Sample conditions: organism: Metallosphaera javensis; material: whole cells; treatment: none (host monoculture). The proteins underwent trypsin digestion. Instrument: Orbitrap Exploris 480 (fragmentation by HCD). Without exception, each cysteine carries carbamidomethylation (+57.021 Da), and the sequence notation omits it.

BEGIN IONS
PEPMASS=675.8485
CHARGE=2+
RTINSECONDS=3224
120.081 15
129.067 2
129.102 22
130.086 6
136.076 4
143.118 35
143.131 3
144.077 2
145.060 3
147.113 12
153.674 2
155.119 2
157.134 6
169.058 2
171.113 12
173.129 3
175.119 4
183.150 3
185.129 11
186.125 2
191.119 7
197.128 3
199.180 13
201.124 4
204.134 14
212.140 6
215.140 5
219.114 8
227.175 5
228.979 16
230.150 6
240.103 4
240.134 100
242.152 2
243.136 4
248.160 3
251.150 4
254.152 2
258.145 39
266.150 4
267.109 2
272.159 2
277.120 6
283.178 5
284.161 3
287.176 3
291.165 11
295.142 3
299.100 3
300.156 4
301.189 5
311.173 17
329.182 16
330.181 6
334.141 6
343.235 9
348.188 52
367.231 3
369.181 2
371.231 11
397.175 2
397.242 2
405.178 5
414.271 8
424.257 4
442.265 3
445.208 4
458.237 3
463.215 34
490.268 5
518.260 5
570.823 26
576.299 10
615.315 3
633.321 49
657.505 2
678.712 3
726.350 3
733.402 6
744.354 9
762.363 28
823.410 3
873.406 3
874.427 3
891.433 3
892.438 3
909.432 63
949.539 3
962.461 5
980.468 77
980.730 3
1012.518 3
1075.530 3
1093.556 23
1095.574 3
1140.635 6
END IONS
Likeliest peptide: GSIIAFEGIDGSGK
Chance of being right: 99%
Modifications: none
Formula: C59H95N15O21
Calculated mass: 1349.6827 Da
Order not fixed by the main ion series: G1-S2
Fragment annotation: 120.081: imm(F); 129.102: y1-H2O; 130.086: y1-NH3; 143.118: int. GI-CO; 145.060: b2; 147.113: y1; 157.134: int. IA-CO; 171.113: int. GI; 173.129: int. SI-CO; 185.129: int. IA; 186.125: y2-H2O; 191.119: int. AF-CO; 199.180: int. II-CO; 201.124: int. SI; 204.134: y2; 219.114: int. AF; 227.175: int. II; 230.150: a3; 240.134: b3-H2O; 258.145: b3; 277.120: int. FE; 291.165: y3; 300.156: int. EGI; 334.141: int. FEG; 343.235: a4; 348.188: y4; 371.231: b4; 405.178: int. AFEG; 414.271: a5; 424.257: b5-H2O; 442.265: b5; 445.208: y5-H2O; 463.215: y5; 576.299: y6; 615.315: y7-H2O; 633.321: y7; 744.354: y8-H2O; 762.363: y8; 909.432: y9; 962.461: y10-H2O; 980.468: y10; 1093.556: y11